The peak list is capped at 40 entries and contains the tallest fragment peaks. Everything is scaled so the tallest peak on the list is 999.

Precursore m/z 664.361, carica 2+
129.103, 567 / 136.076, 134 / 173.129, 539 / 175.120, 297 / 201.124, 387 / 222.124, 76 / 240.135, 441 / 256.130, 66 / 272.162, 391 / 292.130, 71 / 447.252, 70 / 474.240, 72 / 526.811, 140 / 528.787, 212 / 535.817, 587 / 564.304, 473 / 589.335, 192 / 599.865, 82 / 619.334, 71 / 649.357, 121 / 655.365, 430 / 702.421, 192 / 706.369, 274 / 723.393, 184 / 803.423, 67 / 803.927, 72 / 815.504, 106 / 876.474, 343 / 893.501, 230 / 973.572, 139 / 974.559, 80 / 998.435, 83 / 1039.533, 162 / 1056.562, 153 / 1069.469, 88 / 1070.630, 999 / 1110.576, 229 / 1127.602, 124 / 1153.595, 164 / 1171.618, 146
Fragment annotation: [(175.120, "y1 +R"), (723.393, "y6"), (893.501, "y8 +GI"), (447.252, "y8²⁺"), (1056.562, "y9 +Y"), (528.787, "y9²⁺"), (1127.602, "y10 +A"), (564.304, "y10²⁺"), (201.124, "b2 +SI"), (272.162, "b3 +A"), (1153.595, "b11"), (619.334, "y5-NH3"), (706.369, "y6-NH3"), (876.474, "y8-NH3"), (1039.533, "y9-NH3"), (1110.576, "y10-NH3"), (474.240, "b5-H2O"), (173.129, "a2"), (292.130, "int(AYG)"), (136.076, "imm(Y)")]
Candidate sequences:
  SIAYGISSAFRR - 90%
Chemical formula: C59H94N18O17; Calculated mass: 1326.7044 Da; Backbone bonds with an ion: 5 of 11; Source protein: Enoyl-[acyl-carrier-protein] reductase [NADH] (fabI, Q72DY5); Position in protein: 18-29; Species: Nitratidesulfovibrio vulgaris; Observed mass: 1326.707 Da
Probable co-eluting peptide: EKPGTLLATIER (2+, m/z 664.39): y5 589.335, y6 702.421, y7 815.504, y9 973.572, y10 1070.630

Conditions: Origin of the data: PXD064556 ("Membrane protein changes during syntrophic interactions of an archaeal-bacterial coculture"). Organisms in this study: Nitratidesulfovibrio vulgaris str. Hildenborough and Methanococcus maripaludis S2. Recorded for this sample: material: whole cells; medium: CCMA medium, anaerobic, 37 °C; time: stationary phase. The protein sample was treated with trypsin for digestion. These are HCD spectra acquired on Orbitrap Exploris 480.